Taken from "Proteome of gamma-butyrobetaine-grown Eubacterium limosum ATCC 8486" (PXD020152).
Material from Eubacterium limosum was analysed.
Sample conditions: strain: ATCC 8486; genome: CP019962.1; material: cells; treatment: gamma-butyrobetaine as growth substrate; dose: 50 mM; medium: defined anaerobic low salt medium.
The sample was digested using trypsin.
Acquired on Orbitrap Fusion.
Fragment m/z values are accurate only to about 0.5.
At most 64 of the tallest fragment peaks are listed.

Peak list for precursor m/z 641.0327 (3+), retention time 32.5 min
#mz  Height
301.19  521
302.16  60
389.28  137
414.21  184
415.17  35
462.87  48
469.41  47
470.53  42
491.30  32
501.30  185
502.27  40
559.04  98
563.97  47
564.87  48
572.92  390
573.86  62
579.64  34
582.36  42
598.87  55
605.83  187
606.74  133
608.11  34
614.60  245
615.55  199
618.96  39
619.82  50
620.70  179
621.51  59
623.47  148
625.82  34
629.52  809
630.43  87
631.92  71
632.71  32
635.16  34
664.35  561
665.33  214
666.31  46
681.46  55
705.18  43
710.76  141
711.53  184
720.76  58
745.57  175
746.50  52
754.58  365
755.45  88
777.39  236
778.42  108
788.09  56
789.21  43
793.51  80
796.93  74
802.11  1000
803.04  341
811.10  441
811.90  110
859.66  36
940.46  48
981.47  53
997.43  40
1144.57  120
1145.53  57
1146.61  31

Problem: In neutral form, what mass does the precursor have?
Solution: Result 1920.076 Da; calc: (m/z − 1.00728) × 3.

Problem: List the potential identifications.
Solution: KGLAVLVNEGYIYSIPGK [99%]

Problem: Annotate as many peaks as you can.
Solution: 301.19 y3; 414.21 y4; 501.30 y5; 664.35 y6; 777.39 y7; 940.46 y8; 997.43 y9; 469.41 b5; 582.36 b6; 681.46 b7; 462.87 b9^2; 981.47 b10; 491.30 b10^2; 1144.57 b11; 572.92 b11^2; 629.52 b12^2; 710.76 b13^2; 754.58 b14^2; 811.10 b15^2; 745.57 b14-H2O^2; 802.11 b15-H2O^2; 389.28 y7^2 or b8-H2O^2; 415.17 y4 iso1; 502.27 y5 iso1; 665.33 y6 iso1; 1145.53 b11 iso1

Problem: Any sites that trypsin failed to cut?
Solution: 1 missed, following K1.